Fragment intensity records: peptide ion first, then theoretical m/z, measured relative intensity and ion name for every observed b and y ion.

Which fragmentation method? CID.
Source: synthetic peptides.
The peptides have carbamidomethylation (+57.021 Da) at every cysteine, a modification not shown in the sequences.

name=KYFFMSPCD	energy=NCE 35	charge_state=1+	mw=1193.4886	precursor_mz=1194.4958
Peak	MZ	Rel. Int. (%)	label
1	391.128	14	y3
2	439.234	2	b3
3	478.160	6	y4
4	586.302	7	b4
5	609.201	2	y5
6	717.343	31	b5
7	756.269	6	y6
8	804.375	100	b6
9	901.428	6	b7
10	903.338	8	y7
11	1061.458	25	b8
12	1066.401	5	y8

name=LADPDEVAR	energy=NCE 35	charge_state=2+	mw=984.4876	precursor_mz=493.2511
Peak	MZ	Rel. Int. (%)	label
1	175.119	2	y1
2	185.128	29	b2
3	246.156	4	y2
4	295.151	1	y5 2+
5	300.155	52	b3
6	343.677	9	y6 2+
7	345.224	4	y3
8	397.208	1	b4
9	401.190	60	y7 2+
10	436.709	1	y8 2+
11	474.267	3	y4
12	512.235	2	b5
13	589.294	3	y5
14	641.278	3	b6
15	686.347	96	y6
16	740.346	4	b7
17	801.374	100	y7
18	811.383	2	b8
19	872.411	9	y8

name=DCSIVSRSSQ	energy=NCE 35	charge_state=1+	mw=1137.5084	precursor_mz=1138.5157
Peak	MZ	Rel. Int. (%)	label
1	321.140	1	y3
2	363.097	1	b3
3	476.181	1	b4
4	477.242	1	y4
5	564.274	1	y5
6	575.249	1	b5
7	662.281	1	b6
8	663.342	1	y6
9	776.426	1	y7
10	818.383	5	b7
11	863.458	3	y8
12	905.415	2	b8
13	992.447	8	b9
14	1023.489	100	y9

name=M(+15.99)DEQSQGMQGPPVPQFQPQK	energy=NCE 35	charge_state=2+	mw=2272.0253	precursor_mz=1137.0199
Peak	MZ	Rel. Int. (%)	label
1	372.224	9	y3
2	392.112	1	b3
3	500.283	2	y4
4	520.171	2	b4
5	583.322	1	y10 2+
6	607.203	2	b5
7	647.351	3	y5
8	735.261	3	b6
9	741.382	1	y13 2+
10	775.410	1	y6
11	792.283	1	b7
12	833.922	1	y15 2+
13	872.462	100	y7
14	877.438	4	y16 2+
15	923.323	6	b8
16	941.467	4	y17 2+
17	971.531	2	y8
18	1005.989	4	y18 2+
19	1051.382	16	b9
20	1063.502	1	y19 2+
21	1068.584	6	y9
22	1108.403	16	b10
23	1165.636	28	y10
24	1205.456	4	b11
25	1222.658	29	y11
26	1302.509	1	b12
27	1350.716	8	y12
28	1401.577	51	b13
29	1481.757	2	y13
30	1498.630	1	b14
31	1538.778	8	y14
32	1626.689	2	b15
33	1666.837	3	y15
34	1753.869	3	y16
35	1773.757	3	b16
36	1881.928	1	y17
37	1901.816	9	b17
38	1998.868	1	b18

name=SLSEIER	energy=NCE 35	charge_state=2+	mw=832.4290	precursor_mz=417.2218
Peak	MZ	Rel. Int. (%)	label
1	175.119	7	y1
2	201.123	30	b2
3	288.155	7	b3
4	304.162	4	y2
5	317.164	4	y5 2+
6	373.706	1	y6 2+
7	530.282	2	b5
8	546.288	6	y4
9	633.320	100	y5
10	659.325	1	b6
11	746.404	1	y6

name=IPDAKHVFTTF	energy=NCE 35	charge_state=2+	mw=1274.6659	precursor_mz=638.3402
Peak	MZ	Rel. Int. (%)	label
1	211.144	2	b2
2	263.155	2	b5 2+
3	267.134	8	y2
4	326.171	25	b3
5	368.182	2	y3
6	376.192	4	y6 2+
7	381.219	1	b7 2+
8	397.208	2	b4
9	440.240	2	y7 2+
10	475.758	5	y8 2+
11	505.277	11	b9 2+
12	515.250	10	y4
13	525.303	7	b5
14	533.272	21	y9 2+
15	555.801	100	b10 2+
16	581.798	75	y10 2+
17	614.318	4	y5
18	662.362	2	b6
19	751.377	6	y6
20	761.430	15	b7
21	879.472	4	y7
22	908.499	13	b8
23	950.509	5	y8
24	1009.547	11	b9
25	1065.536	5	y9
26	1110.594	3	b10
27	1162.589	3	y10

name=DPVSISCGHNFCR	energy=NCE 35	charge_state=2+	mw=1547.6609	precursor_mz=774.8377
Peak	MZ	Rel. Int. (%)	label
1	312.155	3	b3
2	335.150	3	y2
3	395.674	1	y6 2+
4	399.187	3	b4
5	475.690	1	y7 2+
6	477.211	1	b9 2+
7	482.218	4	y3
8	512.271	2	b5
9	519.206	3	y8 2+
10	575.748	2	y9 2+
11	596.261	11	y4
12	599.304	2	b6
13	607.767	1	b11 2+
14	619.264	23	y10 2+
15	668.798	7	y11 2+
16	717.324	100	y12 2+
17	733.320	5	y5
18	759.334	1	b7
19	790.341	9	y6
20	816.356	1	b8
21	950.372	13	y7
22	953.415	6	b9
23	1037.404	39	y8
24	1067.458	3	b10
25	1150.488	8	y9
26	1214.526	2	b11
27	1237.520	13	y10
28	1336.589	1	y11
29	1374.557	2	b12

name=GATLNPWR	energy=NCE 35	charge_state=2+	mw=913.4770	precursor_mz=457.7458
Peak	MZ	Rel. Int. (%)	label
1	129.066	1	b2
2	175.119	24	y1
3	230.114	15	b3
4	286.651	1	y4 2+
5	343.193	30	y5 2+
6	343.198	30	b4
7	361.198	4	y2
8	393.716	56	y6 2+
9	429.235	5	y7 2+
10	458.251	1	y3
11	554.293	2	b6
12	572.294	100	y4
13	685.378	18	y5
14	740.373	4	b7
15	786.426	9	y6

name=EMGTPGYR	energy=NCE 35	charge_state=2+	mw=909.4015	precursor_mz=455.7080
Peak	MZ	Rel. Int. (%)	label
1	175.119	2	y1
2	246.632	3	y4 2+
3	261.090	2	b2
4	297.156	1	y5 2+
5	318.112	1	b3
6	325.666	1	y6 2+
7	338.182	1	y2
8	391.187	1	y7 2+
9	395.204	1	y3
10	419.159	4	b4
11	492.257	100	y4
12	516.212	1	b5
13	573.234	1	b6
14	593.304	1	y5
15	650.326	8	y6
16	736.297	1	b7
17	781.366	1	y7

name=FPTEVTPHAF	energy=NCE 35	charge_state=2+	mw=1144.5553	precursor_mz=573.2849
Peak	MZ	Rel. Int. (%)	label
1	166.086	5	y1
2	237.123	7	y2
3	245.128	12	b2
4	336.179	1	y6 2+
5	346.176	5	b3
6	374.182	25	y3
7	451.224	5	y8 2+
8	455.227	100	b8 2+
9	471.235	24	y4
10	475.219	10	b4
11	499.751	81	y9 2+
12	572.283	1	y5
13	574.287	1	b5
14	671.351	26	y6
15	675.335	8	b6
16	772.388	3	b7
17	800.394	14	y7
18	901.441	32	y8
19	909.446	11	b8
20	980.484	2	b9
21	998.494	3	y9

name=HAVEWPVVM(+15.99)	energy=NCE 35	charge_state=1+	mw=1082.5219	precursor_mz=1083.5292
Peak	MZ	Rel. Int. (%)	label
1	308.172	1	b3
2	437.214	6	b4
3	461.243	29	y4
4	623.294	64	b5
5	647.322	20	y5
6	720.346	5	b6
7	776.365	2	y6
8	819.415	27	b7
9	875.433	4	y7
10	918.483	100	b8
11	946.470	1	y8